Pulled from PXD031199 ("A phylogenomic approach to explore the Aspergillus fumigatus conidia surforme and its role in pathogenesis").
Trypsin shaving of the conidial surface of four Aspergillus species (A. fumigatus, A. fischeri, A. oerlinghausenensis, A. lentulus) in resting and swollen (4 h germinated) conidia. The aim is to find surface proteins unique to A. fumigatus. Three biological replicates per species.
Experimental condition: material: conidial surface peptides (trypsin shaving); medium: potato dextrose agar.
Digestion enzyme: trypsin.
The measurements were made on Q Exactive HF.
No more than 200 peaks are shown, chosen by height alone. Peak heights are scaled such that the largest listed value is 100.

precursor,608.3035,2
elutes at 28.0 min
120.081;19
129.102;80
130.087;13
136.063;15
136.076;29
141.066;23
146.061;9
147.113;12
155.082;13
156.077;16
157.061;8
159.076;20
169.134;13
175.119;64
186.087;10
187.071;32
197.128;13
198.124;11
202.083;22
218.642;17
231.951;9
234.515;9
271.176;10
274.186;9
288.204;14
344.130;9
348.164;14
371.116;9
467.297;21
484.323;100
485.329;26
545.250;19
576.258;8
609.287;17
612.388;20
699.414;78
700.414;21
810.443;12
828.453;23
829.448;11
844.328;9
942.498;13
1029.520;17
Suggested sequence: ADSNESQPVLR
Match confidence: confident
PTMs: none
Molecular formula: C49H82N16O20
Error: +2.7 ppm
Protein match: MICOS complex subunit MIC10 (Aud_008247, A0A8H3NUS4)
Protein positions: 2-12
Neutral mass: 1214.592 Da
Order taken from the database: A1-D2, P8-V9
Fragment assignments:
m/z 175.119: y1
m/z 288.204: y2
m/z 484.323: y4
m/z 612.388: y5
m/z 699.414: y6
m/z 828.453: y7
m/z 942.498: y8
m/z 1029.520: y9
m/z 187.071: b2
m/z 271.176: y2-NH3
m/z 467.297: y4-NH3
m/z 810.443: y7-H2O
m/z 371.116: b4-NH3
m/z 159.076: a2
m/z 169.134: int(PV-CO)
m/z 197.128: int(PV)
m/z 202.083: int(SN)
m/z 485.329: y4 isotope
m/z 700.414: y6 isotope